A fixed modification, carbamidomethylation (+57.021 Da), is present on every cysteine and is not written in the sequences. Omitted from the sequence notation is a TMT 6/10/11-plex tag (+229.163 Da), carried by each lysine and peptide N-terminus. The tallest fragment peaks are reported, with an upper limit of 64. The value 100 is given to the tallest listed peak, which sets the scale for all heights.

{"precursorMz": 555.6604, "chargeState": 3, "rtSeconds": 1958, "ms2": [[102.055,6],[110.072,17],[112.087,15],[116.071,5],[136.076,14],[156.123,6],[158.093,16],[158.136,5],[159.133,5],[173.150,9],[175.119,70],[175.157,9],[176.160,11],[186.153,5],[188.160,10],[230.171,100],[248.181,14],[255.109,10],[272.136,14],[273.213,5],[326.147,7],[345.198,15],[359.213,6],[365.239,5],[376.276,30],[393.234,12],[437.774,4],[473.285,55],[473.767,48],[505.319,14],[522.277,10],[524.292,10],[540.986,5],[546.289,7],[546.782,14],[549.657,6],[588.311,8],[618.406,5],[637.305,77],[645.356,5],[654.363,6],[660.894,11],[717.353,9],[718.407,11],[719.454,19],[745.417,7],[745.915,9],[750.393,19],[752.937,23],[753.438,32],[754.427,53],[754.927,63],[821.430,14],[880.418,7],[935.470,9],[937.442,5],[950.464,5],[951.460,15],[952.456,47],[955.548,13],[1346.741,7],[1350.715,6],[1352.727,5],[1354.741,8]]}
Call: DEKDTIEK 90%
Mods: only the fixed ones
Theoretical neutral mass: 1663.9601 Da
Precursor mass error: -0.4 ppm
Explained intensity: 25%
Assigned peaks:
  102.055 immonium E
  230.171 cleaved tag
  345.198 b1
  376.276 y1
  473.767 b4^2
  505.319 y2
  524.292 b5^2
  549.657 parent-H2O^3
  618.406 y3
  645.356 b7^2
  660.894 y7^2
  719.454 y4

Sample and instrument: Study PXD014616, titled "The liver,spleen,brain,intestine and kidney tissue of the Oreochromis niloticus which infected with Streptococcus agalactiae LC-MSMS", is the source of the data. Sample source (organism): Oreochromis niloticus niloticus. Experimental condition: fraction: 5. Proteolytic enzyme: trypsin. Mass spectrometer Q Exactive, fragmentation HCD.